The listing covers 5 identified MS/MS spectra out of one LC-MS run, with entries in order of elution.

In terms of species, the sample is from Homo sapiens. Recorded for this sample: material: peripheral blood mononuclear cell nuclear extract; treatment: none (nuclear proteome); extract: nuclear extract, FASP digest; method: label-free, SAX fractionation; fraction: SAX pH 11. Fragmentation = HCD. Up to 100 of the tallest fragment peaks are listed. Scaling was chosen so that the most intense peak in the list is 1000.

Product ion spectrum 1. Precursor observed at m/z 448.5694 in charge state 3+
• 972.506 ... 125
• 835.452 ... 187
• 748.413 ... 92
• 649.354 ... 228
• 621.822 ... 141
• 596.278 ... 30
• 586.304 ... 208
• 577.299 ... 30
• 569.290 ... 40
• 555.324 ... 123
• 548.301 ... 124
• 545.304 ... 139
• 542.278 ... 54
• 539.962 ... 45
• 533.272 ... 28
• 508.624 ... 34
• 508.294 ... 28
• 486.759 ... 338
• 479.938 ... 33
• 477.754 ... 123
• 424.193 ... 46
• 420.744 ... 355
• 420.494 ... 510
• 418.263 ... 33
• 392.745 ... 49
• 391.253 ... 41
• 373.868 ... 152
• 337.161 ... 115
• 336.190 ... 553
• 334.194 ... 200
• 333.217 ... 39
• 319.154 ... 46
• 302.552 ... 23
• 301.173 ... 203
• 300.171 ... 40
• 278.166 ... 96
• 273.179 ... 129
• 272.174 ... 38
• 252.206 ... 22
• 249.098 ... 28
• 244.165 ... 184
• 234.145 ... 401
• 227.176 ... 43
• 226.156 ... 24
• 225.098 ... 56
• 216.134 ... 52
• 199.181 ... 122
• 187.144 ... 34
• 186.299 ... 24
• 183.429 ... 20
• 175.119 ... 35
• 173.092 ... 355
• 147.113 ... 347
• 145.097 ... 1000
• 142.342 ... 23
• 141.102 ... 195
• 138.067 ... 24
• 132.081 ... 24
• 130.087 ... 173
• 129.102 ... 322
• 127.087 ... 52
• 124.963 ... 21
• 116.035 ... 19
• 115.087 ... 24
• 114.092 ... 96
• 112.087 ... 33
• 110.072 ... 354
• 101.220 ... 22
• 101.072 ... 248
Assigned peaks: 147.113 is y(1), 234.145 is y(2), 333.217 is y(3), 548.301 is y(6), 649.354 is y(7), 748.413 is y(8), 835.452 is y(9), 972.506 is y(10), 486.759 is y(10)++, 586.304 is y(12)++, 621.822 is y(13)++, 173.092 is b(2), 596.278 is b(6), 129.102 is y(1)-H2O, 130.087 is y(1)-NH3, 477.754 is y(10)-H2O++, 542.278 is y(11)-NH3++, 577.299 is y(12)-H2O++, 145.097 is a(2), 216.134 is a(3), 225.098 is internal-HS, 337.161 is internal-AQH, 424.193 is internal-AQHS, 101.072 is Q immonium, 110.072 is H immonium
Suggested sequence: TAAQHSVTGSAVSK (prob. 99%)

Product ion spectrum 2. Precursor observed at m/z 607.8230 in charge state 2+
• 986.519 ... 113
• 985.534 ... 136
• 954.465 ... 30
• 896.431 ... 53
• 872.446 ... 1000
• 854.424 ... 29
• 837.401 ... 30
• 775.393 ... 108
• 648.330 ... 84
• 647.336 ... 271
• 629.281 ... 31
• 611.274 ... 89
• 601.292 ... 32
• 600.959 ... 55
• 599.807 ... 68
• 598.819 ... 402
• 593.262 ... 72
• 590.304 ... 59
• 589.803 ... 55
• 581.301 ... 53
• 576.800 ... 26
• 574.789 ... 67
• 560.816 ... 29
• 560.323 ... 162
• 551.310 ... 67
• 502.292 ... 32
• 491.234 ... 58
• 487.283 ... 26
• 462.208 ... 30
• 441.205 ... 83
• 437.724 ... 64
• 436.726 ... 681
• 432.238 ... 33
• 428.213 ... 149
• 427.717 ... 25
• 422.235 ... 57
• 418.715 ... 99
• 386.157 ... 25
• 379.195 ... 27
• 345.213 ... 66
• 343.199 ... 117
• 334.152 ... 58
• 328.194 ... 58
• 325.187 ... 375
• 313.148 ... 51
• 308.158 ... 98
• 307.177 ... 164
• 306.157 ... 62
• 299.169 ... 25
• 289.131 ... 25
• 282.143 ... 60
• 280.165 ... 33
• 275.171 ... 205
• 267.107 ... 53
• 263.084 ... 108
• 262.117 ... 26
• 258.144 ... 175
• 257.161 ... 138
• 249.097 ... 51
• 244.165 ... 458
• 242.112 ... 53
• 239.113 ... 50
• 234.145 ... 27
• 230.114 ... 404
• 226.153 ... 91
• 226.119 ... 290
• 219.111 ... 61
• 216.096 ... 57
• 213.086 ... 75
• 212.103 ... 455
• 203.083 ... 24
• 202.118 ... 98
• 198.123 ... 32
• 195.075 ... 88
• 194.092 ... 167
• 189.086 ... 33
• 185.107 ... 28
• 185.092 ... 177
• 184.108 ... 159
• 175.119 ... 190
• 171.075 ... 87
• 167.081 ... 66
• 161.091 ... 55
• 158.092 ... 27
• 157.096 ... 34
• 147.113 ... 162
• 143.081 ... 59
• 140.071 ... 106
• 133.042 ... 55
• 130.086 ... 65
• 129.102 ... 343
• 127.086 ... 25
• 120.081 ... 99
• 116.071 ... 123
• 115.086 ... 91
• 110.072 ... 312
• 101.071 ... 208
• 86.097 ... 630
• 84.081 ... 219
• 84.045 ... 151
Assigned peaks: 147.113 is y(1), 244.165 is y(2), 345.213 is y(3), 647.336 is y(6), 775.393 is y(7), 872.446 is y(8), 436.726 is y(8)++, 985.534 is y(9), 230.114 is b(2), 343.199 is b(3), 129.102 is y(1)-H2O, 130.086 is y(1)-NH3, 226.153 is y(2)-H2O, 379.195 is y(7)-H2O++, 427.717 is y(8)-H2O++, 428.213 is y(8)-NH3++, 212.103 is b(2)-H2O, 213.086 is b(2)-NH3, 325.187 is b(3)-H2O, 422.235 is b(4)-H2O, 101.071 is a(1), 202.118 is a(2), 598.819 is p-H2O++, 161.091 is internal-ST-CO, 171.075 is internal-ST-H2O, 189.086 is internal-ST, 198.123 is internal-PQ-CO, 216.096 is internal-QS, 226.119 is internal-PQ, 313.148 is internal-PQS, 84.045 is Q-NH3 immonium, 84.081 is K-NH3 immonium, 86.097 is L/I immonium
Suggested sequence: QTLPQSQSTPK (prob. 99%)

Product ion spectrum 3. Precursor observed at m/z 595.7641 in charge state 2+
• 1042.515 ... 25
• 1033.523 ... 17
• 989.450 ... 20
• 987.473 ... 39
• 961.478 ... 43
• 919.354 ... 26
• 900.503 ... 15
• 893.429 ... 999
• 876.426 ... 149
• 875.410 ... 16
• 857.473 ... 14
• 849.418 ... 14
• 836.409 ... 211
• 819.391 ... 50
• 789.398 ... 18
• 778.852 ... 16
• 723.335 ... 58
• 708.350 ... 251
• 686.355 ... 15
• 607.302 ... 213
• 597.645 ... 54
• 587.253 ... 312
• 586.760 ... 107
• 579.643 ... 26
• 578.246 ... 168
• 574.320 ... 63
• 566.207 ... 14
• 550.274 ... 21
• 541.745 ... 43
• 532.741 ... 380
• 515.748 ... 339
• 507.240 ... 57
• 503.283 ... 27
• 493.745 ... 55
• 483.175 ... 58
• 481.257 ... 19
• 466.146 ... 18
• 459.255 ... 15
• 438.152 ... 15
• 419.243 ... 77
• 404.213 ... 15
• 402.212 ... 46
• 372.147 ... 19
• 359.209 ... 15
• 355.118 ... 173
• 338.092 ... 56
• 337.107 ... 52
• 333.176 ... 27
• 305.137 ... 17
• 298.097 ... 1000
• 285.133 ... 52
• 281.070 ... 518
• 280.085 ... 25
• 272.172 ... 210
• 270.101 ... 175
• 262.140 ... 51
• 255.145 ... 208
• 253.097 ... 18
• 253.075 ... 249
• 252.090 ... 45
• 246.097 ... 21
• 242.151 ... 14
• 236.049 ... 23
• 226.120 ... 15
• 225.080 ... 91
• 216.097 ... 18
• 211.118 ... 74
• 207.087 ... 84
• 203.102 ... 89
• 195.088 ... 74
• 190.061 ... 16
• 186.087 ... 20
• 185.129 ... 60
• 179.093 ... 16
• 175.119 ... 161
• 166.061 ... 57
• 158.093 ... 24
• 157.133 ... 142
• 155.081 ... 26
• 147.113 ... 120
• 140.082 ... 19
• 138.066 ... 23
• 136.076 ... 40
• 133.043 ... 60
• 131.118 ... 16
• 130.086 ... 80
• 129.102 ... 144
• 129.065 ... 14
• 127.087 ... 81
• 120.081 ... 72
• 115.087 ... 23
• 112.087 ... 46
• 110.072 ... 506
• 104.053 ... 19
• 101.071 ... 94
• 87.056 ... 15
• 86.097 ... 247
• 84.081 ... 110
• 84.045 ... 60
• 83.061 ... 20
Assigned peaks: 175.119 is y(1), 272.172 is y(2), 419.243 is y(3), 607.302 is y(5), 708.350 is y(6), 836.409 is y(7), 893.429 is y(8), 515.748 is y(9)++, 298.097 is b(2), 355.118 is b(3), 483.175 is b(4), 919.354 is b(8), 158.093 is y(1)-NH3, 255.145 is y(2)-NH3, 402.212 is y(3)-NH3, 507.240 is y(9)-NH3++, 280.085 is b(2)-H2O, 337.107 is b(3)-H2O, 466.146 is b(4)-NH3, 133.043 is a(1), 270.101 is a(2), 586.760 is p-H2O++, 587.253 is p-NH3++, 186.087 is internal-GQ, 195.088 is internal-HG, 84.045 is Q-NH3 immonium, 101.071 is Q immonium, 104.053 is M immonium, 110.072 is H immonium, 112.087 is R-NH3 immonium, 120.081 is F immonium
Suggested sequence: C[+57.0215]HGQTGMFPR (prob. 99%)

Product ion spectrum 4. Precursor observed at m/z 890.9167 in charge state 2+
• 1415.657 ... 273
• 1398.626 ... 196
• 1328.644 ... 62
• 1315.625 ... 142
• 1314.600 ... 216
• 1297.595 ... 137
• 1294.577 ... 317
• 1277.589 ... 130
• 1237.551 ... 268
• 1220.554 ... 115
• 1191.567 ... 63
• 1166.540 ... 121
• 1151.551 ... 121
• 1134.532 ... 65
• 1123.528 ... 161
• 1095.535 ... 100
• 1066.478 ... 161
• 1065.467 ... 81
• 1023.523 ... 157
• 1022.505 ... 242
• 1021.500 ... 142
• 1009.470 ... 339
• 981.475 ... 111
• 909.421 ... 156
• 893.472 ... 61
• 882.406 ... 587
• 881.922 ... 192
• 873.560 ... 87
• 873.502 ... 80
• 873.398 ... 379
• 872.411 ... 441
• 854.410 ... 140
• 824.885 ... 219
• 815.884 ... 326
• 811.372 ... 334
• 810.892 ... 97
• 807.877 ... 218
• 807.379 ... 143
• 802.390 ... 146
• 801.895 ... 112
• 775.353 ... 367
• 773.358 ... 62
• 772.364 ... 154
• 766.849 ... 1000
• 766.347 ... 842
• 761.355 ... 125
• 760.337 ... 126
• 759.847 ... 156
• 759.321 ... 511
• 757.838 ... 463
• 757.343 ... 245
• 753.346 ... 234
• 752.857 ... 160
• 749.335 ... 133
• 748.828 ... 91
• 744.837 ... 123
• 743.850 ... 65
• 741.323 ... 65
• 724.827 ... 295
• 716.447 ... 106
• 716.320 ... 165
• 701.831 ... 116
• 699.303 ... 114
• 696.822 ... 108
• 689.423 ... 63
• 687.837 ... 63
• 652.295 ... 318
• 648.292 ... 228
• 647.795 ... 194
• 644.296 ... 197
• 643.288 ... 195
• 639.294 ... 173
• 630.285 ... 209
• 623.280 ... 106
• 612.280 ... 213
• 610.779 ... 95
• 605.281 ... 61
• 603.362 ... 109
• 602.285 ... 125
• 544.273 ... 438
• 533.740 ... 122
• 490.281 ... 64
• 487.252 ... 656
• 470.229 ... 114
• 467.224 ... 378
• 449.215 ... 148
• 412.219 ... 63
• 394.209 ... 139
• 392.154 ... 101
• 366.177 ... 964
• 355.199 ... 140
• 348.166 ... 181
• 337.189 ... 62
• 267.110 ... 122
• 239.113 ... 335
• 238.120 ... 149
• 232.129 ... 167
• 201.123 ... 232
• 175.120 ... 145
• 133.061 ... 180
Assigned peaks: 133.061 is y(1), 232.129 is y(2), 487.252 is y(5), 544.273 is y(6), 772.364 is y(8), 909.421 is y(9), 1022.505 is y(10), 1151.551 is y(11), 1314.600 is y(12), 1415.657 is y(13), 366.177 is b(3), 467.224 is b(4), 630.285 is b(5), 759.321 is b(6), 872.411 is b(7), 1009.470 is b(8), 1123.528 is b(9), 1237.551 is b(10), 1294.577 is b(11), 647.795 is b(11)++, 724.827 is b(13)++, 775.353 is b(14)++, 824.885 is b(15)++, 470.229 is y(5)-NH3, 1134.532 is y(11)-NH3, 1297.595 is y(12)-NH3, 1398.626 is y(13)-NH3, 348.166 is b(3)-H2O, 449.215 is b(4)-H2O, 612.280 is b(5)-H2O, 741.323 is b(6)-H2O, 854.410 is b(7)-H2O, 1220.554 is b(10)-NH3, 610.779 is b(10)-NH3++, 716.320 is b(13)-NH3++, 766.347 is b(14)-H2O++, 766.849 is b(14)-NH3++, 815.884 is b(15)-H2O++, 201.123 is a(2), 981.475 is a(8), 881.922 is p-H2O++, 882.406 is p-NH3++, 239.113 is internal-HT, 267.110 is internal-EH, 355.199 is internal-PGTV, 648.292 is b(11)++ isotope
Suggested sequence: VEHTYELHNNGPGTVN (prob. 99%)

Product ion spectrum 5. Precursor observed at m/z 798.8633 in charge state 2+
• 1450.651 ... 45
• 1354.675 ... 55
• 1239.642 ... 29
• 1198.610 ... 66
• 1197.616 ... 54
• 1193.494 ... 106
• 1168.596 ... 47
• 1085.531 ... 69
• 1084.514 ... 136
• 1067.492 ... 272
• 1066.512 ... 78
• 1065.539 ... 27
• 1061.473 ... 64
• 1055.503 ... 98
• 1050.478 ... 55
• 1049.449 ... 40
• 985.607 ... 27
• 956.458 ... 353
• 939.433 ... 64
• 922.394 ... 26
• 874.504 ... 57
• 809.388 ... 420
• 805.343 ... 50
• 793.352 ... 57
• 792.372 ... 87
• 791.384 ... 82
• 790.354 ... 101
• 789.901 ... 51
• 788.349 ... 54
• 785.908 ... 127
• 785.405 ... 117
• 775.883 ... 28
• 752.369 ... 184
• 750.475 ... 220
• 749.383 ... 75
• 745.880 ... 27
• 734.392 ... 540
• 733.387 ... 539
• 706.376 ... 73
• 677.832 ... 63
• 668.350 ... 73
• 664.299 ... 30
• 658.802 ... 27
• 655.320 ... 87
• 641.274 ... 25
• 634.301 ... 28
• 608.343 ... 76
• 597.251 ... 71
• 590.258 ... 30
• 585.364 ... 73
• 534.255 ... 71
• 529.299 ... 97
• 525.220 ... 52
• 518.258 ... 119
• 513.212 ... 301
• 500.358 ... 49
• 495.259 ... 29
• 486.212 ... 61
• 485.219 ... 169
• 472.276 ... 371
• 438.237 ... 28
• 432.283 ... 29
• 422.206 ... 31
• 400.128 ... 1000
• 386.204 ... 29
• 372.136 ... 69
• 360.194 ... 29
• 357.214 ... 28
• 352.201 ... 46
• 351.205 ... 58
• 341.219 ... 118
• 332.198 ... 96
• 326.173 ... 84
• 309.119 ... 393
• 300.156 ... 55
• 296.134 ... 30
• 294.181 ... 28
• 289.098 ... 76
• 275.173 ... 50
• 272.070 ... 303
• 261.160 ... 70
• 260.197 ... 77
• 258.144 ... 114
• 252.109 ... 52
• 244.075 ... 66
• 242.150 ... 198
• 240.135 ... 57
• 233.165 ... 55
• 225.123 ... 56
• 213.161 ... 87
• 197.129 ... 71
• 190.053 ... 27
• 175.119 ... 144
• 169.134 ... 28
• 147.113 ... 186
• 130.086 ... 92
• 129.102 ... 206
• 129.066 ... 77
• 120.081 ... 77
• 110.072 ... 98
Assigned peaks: 147.113 is y(1), 275.173 is y(2), 518.258 is y(4), 655.320 is y(5), 752.369 is y(6), 809.388 is y(7), 956.458 is y(8), 1084.514 is y(9), 1197.616 is y(10), 272.070 is b(2), 400.128 is b(3), 513.212 is b(4), 641.274 is b(5), 788.349 is b(6), 129.102 is y(1)-H2O, 130.086 is y(1)-NH3, 258.144 is y(2)-NH3, 386.204 is y(3)-H2O, 791.384 is y(7)-H2O, 792.372 is y(7)-NH3, 939.433 is y(8)-NH3, 1066.512 is y(9)-H2O, 1067.492 is y(9)-NH3, 534.255 is y(9)-NH3++, 1061.473 is b(9)-H2O, 244.075 is a(2), 372.136 is a(3), 485.219 is a(4), 790.354 is p-NH3++, 242.150 is internal-QI, 252.109 is internal-HN, 289.098 is internal-C[+57.0215]Q, 110.072 is H immonium, 120.081 is F immonium, 1198.610 is y(10) isotope
Suggested sequence: [-17.0265]-QC[+57.0215]QIQFGPHNEQK (prob. 99%)